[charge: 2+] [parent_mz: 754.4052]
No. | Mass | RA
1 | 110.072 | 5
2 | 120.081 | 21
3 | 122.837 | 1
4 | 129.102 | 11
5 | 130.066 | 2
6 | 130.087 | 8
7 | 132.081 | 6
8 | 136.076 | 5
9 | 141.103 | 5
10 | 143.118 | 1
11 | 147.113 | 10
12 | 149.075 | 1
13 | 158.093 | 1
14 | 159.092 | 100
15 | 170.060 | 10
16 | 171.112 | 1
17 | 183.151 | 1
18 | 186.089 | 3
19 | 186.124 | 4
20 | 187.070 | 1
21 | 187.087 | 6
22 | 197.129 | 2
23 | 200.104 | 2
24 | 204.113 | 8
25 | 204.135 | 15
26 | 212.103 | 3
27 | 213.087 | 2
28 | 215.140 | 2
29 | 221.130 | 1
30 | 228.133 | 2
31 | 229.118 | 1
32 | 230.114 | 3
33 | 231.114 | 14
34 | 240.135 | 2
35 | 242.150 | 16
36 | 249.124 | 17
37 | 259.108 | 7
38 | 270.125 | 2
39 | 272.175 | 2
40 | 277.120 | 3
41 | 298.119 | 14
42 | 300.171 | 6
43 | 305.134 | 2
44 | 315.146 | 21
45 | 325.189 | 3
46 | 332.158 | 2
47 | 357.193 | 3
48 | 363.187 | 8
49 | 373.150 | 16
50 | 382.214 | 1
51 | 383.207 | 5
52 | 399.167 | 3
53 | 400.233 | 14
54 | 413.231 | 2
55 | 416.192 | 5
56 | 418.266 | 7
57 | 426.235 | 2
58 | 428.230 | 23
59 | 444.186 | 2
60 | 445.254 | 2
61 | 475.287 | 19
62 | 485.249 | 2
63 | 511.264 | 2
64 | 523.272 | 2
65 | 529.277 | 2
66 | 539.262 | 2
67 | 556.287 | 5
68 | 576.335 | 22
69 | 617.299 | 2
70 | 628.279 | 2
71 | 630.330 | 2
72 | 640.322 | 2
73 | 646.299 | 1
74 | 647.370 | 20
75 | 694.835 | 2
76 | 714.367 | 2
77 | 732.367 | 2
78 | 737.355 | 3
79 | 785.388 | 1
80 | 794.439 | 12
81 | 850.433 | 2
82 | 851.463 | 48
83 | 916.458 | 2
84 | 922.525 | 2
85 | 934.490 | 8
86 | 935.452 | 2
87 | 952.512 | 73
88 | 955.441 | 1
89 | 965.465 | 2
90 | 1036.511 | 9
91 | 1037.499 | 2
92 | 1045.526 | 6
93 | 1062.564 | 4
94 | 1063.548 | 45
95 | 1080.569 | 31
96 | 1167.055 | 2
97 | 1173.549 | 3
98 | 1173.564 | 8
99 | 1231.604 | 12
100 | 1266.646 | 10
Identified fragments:
y1: 147.113
y2: 204.135
y4: 418.266
y5: 475.287
y6: 576.335
y7: 647.370
y8: 794.439
y9: 851.463
y9²⁺: 426.235
y10: 952.512
y11: 1080.569
y12: 1266.646
b3: 242.150
b4: 428.230
b5: 556.287
y1-H2O: 129.102
y1-NH3: 130.087
y2-H2O: 186.124
y11-H2O: 1062.564
y11-NH3: 1063.548
b5-NH3: 539.262
a4: 400.233
internal GL-CO: 143.118
internal GL: 171.112
internal LT-H2O: 197.129
internal QT-H2O: 212.103
internal LT: 215.140
internal QT: 230.114
internal LW-CO: 272.175
internal LW: 300.171
internal WQ: 315.146
internal GLW: 357.193
internal WQT: 416.192
internal GLWQ: 485.249
internal LWQT: 529.277
imm. F: 120.081
imm. W: 159.092
Suggested sequence: AGLWQTGFATGLTGK
P(correct): 90%
Other contenders: none in contention
Molecular formula: C69H106N18O20 | Error: +8.5 ppm | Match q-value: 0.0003 | Neutral mass: 1506.796 Da | Residues whose order the peaks leave open: A1-L3, L12-T13

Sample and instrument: Source organism: Verticillium dahliae JR2. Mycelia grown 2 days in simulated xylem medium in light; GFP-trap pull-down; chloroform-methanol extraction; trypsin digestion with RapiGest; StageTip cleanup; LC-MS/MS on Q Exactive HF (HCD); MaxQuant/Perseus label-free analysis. Sample conditions: strain: JR2; material: mycelium; medium: simulated xylem medium; time: 2 days; extract: GFP pull-down eluate. The peptides result from digestion with trypsin. The instrument was Q Exactive HF. The peak lists were processed by MaxQuant, which moves fragments of known charge to their 1+ m/z.